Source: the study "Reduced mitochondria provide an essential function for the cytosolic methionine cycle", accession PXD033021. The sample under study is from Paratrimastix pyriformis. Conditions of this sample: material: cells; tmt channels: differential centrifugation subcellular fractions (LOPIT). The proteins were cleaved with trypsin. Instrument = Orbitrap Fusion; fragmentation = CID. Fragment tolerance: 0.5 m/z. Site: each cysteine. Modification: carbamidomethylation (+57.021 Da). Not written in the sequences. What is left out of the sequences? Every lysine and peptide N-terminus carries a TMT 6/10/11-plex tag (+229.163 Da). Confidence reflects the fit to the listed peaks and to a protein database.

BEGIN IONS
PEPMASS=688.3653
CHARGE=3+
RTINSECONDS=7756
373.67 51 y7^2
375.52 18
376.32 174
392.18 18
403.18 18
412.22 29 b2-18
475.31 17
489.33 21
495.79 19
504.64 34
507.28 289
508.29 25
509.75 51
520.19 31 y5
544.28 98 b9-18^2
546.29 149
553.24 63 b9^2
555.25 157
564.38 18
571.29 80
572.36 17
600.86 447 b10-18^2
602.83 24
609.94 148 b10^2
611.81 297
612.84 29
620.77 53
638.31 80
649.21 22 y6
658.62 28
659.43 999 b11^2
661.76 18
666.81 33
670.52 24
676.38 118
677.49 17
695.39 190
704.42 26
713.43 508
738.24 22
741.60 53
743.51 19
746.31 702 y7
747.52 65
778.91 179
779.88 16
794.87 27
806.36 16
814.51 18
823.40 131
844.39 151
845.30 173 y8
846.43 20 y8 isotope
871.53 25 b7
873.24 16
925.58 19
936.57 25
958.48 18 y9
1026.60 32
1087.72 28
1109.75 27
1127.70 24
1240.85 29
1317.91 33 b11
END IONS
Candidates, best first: {"AEVTIAGFSLVPEGAGCR": "90%"}
Modified residues: only the fixed ones; Chemical formula: C87[13C]4H148N23[15N]O28S; Precursor mass error: +1.0 ppm; Explained intensity: 45%; Bonds covered: 6 of 17; From protein: START domain-containing protein (PAPYR_6542, A0ABQ8UKN4); Position in protein: 140-157; Residues the ladder does not order: A1-G7, F8-S9, G14-R18